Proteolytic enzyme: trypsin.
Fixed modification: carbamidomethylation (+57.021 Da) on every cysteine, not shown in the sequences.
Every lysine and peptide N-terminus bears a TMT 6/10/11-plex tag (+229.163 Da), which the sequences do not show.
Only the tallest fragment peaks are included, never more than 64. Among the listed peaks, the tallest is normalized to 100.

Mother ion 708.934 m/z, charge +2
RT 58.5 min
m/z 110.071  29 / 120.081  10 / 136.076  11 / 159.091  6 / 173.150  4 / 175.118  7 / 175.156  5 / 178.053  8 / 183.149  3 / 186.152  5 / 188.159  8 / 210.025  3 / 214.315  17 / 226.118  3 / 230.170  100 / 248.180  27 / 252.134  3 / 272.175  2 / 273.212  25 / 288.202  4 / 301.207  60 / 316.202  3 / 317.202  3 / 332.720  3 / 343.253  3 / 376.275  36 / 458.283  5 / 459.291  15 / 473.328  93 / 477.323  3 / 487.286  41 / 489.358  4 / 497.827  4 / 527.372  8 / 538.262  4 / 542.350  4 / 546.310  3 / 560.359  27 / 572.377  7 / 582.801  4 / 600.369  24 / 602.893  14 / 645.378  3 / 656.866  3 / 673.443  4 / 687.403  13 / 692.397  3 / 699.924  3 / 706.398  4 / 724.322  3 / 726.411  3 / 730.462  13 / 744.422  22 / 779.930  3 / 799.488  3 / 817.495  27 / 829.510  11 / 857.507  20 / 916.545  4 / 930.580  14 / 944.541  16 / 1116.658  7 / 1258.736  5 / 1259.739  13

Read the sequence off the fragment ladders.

Taking the precursor at m/z 708.934 with its charge of 2+, we get a neutral mass of 1415.853 Da.

Take water plus a proton (19.018) as the start and read the y series from the C-terminus:
y1 376.275: +357.257 = K(+229.16)
y2 473.328: +97.053 = P
y3 560.359: +87.031 = S
y4 673.443: +113.084 = L/I
y5 730.462: +57.019 = G
y6 817.495: +87.033 = S
y7 930.580: +113.085 = L/I
y8 1116.658: +186.078 = W
Final y -> MH+: 300.20 = A with the terminal +229.16

From the N-terminus, the b series, with one proton (1.007) as its origin:
b1 301.207: +300.200 = A with the terminal +229.16
b2 487.286: +186.079 = W
b3 600.369: +113.083 = L/I
b4 687.403: +87.034 = S
b5 744.422: +57.019 = G
b6 857.507: +113.085 = L/I
b7 944.541: +87.034 = S
Between the last b ion and the whole peptide (MH+ - H2O): 454.31 = possibly K(+229.16) + P (order not shown)

The spectrum is assigned to AWLSGLSPK, calculated mass 1415.854 Da. The masses do not tell L from I, so that choice is not read from the ladders.

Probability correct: 0.99
Fragment annotation: 159.091 = Imm-W | 230.170 = cleaved tag | 273.212 = a1 | 301.207 = b1 | 376.275 = y1 | 459.291 = a2 | 473.328 = y2 | 487.286 = b2 | 542.350 = y3-H2O | 560.359 = y3 | 572.377 = a3 | 600.369 = b3 | 673.443 = y4 | 687.403 = b4 | 699.924 = precursor-H2O 2+ | 726.411 = b5-H2O | 730.462 = y5 | 744.422 = b5 | 799.488 = y6-H2O | 817.495 = y6 | 829.510 = a6 | 857.507 = b6 | 916.545 = a7 | 930.580 = y7 | 944.541 = b7 | 1116.658 = y8